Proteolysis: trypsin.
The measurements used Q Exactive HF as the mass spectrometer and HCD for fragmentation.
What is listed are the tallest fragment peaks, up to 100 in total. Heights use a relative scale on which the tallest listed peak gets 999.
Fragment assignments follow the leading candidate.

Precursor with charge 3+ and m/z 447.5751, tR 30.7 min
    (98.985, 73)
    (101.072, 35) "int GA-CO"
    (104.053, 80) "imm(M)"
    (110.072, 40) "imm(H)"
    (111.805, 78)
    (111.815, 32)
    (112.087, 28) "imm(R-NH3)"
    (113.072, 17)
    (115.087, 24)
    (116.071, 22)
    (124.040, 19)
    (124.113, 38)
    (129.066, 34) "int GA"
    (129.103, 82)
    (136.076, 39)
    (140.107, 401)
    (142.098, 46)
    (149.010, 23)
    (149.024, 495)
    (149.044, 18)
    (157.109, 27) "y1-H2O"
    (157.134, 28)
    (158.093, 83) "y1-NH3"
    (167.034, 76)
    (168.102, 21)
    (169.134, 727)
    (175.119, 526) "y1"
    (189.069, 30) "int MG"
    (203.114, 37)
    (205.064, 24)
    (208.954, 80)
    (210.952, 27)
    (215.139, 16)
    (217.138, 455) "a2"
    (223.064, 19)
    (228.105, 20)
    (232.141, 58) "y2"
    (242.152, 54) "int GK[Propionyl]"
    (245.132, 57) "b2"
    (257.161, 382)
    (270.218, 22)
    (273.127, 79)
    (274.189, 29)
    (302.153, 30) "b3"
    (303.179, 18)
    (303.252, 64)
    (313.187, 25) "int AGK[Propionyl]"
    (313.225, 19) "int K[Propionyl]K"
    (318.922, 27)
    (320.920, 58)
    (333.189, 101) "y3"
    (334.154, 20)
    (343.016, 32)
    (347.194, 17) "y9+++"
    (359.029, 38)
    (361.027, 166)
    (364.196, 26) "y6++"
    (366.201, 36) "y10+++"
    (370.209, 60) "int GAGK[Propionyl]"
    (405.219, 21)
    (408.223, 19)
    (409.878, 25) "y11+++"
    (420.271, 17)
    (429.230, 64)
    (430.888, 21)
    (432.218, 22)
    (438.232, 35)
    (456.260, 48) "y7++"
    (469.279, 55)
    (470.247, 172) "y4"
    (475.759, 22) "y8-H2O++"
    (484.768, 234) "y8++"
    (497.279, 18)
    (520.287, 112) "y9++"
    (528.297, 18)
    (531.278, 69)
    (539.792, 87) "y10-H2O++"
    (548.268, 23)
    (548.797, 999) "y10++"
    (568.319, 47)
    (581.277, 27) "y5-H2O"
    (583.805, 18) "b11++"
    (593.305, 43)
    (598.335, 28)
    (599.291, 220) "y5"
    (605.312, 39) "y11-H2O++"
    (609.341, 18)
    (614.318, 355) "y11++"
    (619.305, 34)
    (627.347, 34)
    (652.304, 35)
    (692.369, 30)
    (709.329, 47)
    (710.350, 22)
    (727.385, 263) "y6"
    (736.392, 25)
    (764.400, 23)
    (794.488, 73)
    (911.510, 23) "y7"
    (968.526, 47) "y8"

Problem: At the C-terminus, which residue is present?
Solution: R (arginine).

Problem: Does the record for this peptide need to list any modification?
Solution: Yes, report propionylation on K6.

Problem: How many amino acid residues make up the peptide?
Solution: 12 residues in total.

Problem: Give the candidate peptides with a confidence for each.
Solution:
#1 LMGAGK[Propionyl]KEHTGR, 0.90